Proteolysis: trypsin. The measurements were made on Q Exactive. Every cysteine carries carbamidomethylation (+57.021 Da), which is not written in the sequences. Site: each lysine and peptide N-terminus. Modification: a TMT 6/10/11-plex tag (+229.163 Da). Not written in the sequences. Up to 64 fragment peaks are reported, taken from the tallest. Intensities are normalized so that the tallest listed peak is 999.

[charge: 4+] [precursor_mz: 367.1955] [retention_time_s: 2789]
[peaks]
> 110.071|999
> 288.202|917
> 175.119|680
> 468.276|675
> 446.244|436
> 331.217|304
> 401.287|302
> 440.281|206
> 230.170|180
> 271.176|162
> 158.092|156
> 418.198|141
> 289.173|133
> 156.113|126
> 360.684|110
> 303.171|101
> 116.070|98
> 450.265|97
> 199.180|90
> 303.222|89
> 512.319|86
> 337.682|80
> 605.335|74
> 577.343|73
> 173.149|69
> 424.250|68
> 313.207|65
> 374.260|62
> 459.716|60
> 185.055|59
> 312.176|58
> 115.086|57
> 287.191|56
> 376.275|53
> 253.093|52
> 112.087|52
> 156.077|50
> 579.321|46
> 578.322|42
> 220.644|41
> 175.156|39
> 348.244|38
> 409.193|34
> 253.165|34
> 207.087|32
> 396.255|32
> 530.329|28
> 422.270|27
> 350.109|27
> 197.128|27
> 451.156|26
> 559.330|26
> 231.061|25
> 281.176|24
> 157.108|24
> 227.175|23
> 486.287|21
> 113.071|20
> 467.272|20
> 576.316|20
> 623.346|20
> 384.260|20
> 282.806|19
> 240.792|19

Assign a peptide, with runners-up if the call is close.
THHN(deam)DTELIR (very strong)

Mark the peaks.
110.071: H immonium | 112.087: R-NH3 immonium | 157.108: y1-H2O | 158.092: y1-NH3 | 175.119: y1 | 199.180: internal-LI-CO | 227.175: internal-LI | 230.170: intact tag | 231.061: internal-N(deam)D | 240.792: b4^3+ | 253.093: internal-HN(deam) | 271.176: y2-NH3 | 288.202: y2 | 303.171: b3^2+ | 303.222: a1 | 331.217: b1 | 360.684: b4^2+ | 384.260: y3-NH3 | 401.287: y3 | 409.193: b5-H2O^2+ | 418.198: b5^2+ | 440.281: a2 | 450.265: b2-H2O | 459.716: b6-H2O^2+ | 468.276: b2 | 512.319: y4-H2O | 530.329: y4 | 577.343: a3 | 605.335: b3